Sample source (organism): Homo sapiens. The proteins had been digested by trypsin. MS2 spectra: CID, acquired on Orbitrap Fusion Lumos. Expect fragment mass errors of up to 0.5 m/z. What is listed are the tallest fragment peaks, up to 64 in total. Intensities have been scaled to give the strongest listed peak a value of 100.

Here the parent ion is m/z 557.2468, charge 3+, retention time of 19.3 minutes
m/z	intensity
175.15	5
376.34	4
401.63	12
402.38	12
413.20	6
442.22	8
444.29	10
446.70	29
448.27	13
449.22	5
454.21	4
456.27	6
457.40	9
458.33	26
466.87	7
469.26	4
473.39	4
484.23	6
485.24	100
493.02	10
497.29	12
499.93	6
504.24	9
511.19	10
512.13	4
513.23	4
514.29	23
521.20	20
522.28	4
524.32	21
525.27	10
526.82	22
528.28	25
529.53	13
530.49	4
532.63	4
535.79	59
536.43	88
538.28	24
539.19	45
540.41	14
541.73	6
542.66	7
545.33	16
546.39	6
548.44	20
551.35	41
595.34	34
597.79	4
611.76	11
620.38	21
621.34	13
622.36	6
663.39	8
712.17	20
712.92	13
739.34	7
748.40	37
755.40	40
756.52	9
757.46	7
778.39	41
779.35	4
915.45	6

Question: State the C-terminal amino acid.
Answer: Arginine, symbol R.

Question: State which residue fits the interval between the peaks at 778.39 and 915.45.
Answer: The gap equals 137.06 and corresponds to histidine (H), which has a residue mass of 137.06.

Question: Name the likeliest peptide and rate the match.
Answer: (tmt)-C(cam)SSVDHC(cam)FSADR
How sure: 0.99

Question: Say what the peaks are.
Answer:
y1: 175.15
y7²⁺: 446.70
y4: 448.27
b6²⁺: 458.33
y8²⁺: 504.24
a3: 536.43
b7²⁺: 538.28
parent-H2O³⁺: 551.35
y5: 595.34
b8²⁺: 611.76
b4: 663.39
b11²⁺: 748.40
y6: 755.40
y6+i: 756.52
b5: 778.39
b5+i: 779.35
b6: 915.45

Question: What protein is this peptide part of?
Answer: Zinc finger protein 318 (ZNF318, Q5VUA4), residues 657 to 668.

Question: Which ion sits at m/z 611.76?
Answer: At m/z 611.76 the ion is b8²⁺, which denotes the first 8 residues (CSSVDHCF), charge 2+.

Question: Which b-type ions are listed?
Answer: b4, b5, b6, b7, b8 and b11.